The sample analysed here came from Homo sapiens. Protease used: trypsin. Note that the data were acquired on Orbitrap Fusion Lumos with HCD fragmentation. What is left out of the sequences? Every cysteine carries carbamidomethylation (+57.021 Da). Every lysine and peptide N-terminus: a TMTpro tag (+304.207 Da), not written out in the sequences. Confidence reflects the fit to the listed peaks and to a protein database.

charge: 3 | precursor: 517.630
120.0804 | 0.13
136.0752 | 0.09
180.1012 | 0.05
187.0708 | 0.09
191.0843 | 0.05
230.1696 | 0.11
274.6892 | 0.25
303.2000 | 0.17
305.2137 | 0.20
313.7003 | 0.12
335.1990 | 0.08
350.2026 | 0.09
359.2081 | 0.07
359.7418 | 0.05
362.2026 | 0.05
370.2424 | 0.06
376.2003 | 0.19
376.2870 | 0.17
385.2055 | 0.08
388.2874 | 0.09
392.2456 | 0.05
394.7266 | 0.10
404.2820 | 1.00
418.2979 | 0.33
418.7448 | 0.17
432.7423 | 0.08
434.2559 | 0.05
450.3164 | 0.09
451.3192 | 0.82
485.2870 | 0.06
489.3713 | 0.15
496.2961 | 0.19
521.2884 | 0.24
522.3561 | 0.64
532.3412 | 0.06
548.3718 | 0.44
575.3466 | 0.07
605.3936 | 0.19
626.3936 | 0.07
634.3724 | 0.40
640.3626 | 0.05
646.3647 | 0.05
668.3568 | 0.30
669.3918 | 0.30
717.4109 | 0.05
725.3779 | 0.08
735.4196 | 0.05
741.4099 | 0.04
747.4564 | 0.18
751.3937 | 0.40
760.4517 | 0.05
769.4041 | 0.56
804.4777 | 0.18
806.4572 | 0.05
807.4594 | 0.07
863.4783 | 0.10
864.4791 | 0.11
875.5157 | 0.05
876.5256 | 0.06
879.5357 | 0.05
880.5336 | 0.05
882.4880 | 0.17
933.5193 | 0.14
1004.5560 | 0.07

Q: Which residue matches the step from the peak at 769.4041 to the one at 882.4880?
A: The residue mass of leucine or isoleucine (L/I) is 113.0841, which matches the gap of 113.0839.

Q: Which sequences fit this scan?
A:
#1 SEFTLM(+15.99)AK (secure)

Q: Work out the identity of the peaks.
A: 451.3192 y1 | 522.3561 y2 | 669.3918 y3 | 335.1990 y3++ | 392.2456 b1 | 521.2884 b2 | 668.3568 b3 | 769.4041 b4 | 882.4880 b5 | 605.3936 y3-CH4SO | 303.2000 y3-CH4SO++ | 751.3937 b4-H2O | 864.4791 b5-H2O | 640.3626 a3 | 741.4099 a4 | 496.2961 prec-CH4SO+++ | 120.0804 F immonium | 305.2137 intact tag

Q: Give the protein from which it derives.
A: Syntaxin-5 (STX5, Q13190), residues 92 to 99.

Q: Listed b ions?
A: b1, b2, b3, b4 and b5.

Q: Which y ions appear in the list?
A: y1, y2 and y3.

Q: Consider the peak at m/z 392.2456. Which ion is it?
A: The identity of the m/z 392.2456 peak is b1: the first residue (S), charge 1+.